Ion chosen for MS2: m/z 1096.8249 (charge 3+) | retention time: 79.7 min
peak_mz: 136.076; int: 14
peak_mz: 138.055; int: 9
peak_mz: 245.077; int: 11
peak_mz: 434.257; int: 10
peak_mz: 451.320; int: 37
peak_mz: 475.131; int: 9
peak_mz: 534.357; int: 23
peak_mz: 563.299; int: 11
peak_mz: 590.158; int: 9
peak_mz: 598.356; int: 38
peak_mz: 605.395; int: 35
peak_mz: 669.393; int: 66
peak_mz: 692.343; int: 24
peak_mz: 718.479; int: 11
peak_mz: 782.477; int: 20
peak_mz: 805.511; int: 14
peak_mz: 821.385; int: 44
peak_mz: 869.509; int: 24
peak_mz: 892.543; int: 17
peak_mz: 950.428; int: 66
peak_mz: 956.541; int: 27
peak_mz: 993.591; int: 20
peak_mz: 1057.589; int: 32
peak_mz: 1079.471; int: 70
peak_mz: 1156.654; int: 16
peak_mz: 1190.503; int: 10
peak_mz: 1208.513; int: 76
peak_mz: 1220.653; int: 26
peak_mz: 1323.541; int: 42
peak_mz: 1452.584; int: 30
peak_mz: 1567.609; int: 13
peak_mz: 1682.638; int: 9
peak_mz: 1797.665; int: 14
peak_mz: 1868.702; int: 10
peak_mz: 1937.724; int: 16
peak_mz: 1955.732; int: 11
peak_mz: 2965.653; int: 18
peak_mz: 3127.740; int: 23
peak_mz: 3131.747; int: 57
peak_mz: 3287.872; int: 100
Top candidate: (tmtpro)-EEEEEEEDEDDDASLYTSSLAM(ox)K(tmtpro) 0.99
Mods: a TMTpro tag on the N-terminus, oxidation on M22 and a TMTpro tag on K23 | Calculated mass: 3287.4532 Da | Precursor error: -0.1 ppm | Intensity explained: 81% | Protein: Phosphatase and actin regulator 1 (Phactr1, P62024) | Position in protein: 395-417 | Species: Rattus norvegicus | Observed mass: 3287.453 Da | Order taken from the database: none
Explained peaks:
451.320 y1
598.356 y2
669.393 y3
782.477 y4
869.509 y5
956.541 y6
1057.589 y7
1220.653 y8
434.257 b1
563.299 b2
692.343 b3
821.385 b4
950.428 b5
1079.471 b6
1208.513 b7
1323.541 b8
1452.584 b9
1567.609 b10
1682.638 b11
1797.665 b12
1868.702 b13
1955.732 b14
534.357 y2-CH4SO
605.395 y3-CH4SO
718.479 y4-CH4SO
805.511 y5-CH4SO
892.543 y6-CH4SO
993.591 y7-CH4SO
1156.654 y8-CH4SO
1190.503 b7-H2O
1937.724 b14-H2O
245.077 int(ED)
475.131 int(DEDD)
136.076 immonium Y

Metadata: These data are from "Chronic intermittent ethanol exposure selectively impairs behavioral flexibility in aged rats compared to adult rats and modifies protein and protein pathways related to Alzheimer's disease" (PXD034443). Taxon: Rattus norvegicus. The peptides come from proteins digested with trypsin. Data were collected on Q Exactive HF.